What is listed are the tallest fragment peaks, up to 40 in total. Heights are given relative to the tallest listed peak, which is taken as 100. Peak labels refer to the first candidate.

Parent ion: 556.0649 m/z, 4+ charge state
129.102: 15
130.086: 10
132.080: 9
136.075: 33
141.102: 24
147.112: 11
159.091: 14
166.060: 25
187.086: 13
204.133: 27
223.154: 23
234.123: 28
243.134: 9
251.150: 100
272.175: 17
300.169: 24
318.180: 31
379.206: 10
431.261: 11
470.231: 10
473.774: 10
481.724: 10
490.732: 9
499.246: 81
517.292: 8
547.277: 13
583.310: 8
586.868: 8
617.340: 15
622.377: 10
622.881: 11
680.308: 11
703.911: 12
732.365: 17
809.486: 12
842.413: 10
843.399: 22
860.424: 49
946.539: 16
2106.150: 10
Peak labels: y1 +K 147.112, y2 +G 204.133, y4 +HE 470.231, y5 +L 583.310, y7 +LL 809.486, y8 +H 946.539, y8^2+ 473.774, y11^2+ +ALL 622.377, y12^2+ +Y 703.911, b2 +LW 300.169, y1-H2O 129.102, y1-NH3 130.086, a2 272.175, Y immonium 136.075, W immonium 159.091, y11^2+ iso1 622.881
Top candidate: LWIETTAYALLHLLLHEGK - firm, 99%
Chemical formula: C106H165N25O27; Mass error: -0.1 ppm; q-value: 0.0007; Precursor neutral mass: 2220.230 Da; Peptide ends: one end was not made by the enzyme; Stretches of unproven order: L1-W2, I3-A7, A9-L11, H16-E17

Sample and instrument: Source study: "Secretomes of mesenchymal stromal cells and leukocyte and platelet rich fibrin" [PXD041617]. The sample comes from Homo sapiens. Sample details: material: L-PRF conditioned medium; extract: conditioned medium, 3 kDa ultrafiltration. Protein cleavage by trypsin. Note that the data were acquired on LTQ Orbitrap Elite with HCD fragmentation.